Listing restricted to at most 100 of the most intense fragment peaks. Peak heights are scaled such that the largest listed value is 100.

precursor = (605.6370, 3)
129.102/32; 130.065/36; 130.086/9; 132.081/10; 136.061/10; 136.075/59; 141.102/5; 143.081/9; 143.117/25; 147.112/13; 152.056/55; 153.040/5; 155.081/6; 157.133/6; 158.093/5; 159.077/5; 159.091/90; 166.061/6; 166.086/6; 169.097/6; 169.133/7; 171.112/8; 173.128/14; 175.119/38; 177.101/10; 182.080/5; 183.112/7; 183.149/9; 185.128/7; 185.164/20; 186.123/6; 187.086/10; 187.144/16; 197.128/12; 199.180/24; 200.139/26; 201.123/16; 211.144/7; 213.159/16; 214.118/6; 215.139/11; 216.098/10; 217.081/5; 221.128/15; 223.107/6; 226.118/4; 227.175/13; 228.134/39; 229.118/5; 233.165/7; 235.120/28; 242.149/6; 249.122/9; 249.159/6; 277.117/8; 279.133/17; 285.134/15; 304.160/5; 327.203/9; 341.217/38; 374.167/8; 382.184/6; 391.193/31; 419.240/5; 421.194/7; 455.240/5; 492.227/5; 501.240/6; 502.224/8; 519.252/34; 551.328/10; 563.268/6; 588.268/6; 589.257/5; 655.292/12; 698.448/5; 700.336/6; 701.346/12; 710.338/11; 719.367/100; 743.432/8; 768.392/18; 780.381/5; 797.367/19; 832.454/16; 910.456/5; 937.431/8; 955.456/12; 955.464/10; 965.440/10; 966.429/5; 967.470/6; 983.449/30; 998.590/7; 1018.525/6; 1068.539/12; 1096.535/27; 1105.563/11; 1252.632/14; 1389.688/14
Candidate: AAWPHFSWLLSQSER
Estimated confidence: 0.99
Mods: none
Monoisotopic mass: 1813.8900 Da
Error: -0.5 ppm
Matched intensity: 39%
Backbone bonds with an ion: 11 of 14
Fragment ions:
175.119 → y1
304.160 → y2
391.193 → y3
519.252 → y4
719.367 → y6
832.454 → y7
1018.525 → y8
1105.563 → y9
1252.632 → y10
1389.688 → y11
143.081 → b2
563.268 → b5
710.338 → b6
797.367 → b7
983.449 → b8
492.227 → b8^2+
1096.535 → b9
158.093 → y1-17
374.167 → y3-17
501.240 → y4-18
502.224 → y4-17
588.268 → y5-18
589.257 → y5-17
965.440 → b8-18
955.456 → a8
1068.539 → a9
382.184 → int(PHF)
421.194 → int(WPH)
655.292 → int(PHFSW)
159.091 → immonium W

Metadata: Sample species: Mus musculus. The sample: strain: NOD; material: pancreatic islets. The digesting enzyme was trypsin. Which instrument? timsTOF. These are deconvoluted peaks, so an ion of higher charge, the precursor included, can appear at its 1+ m/z.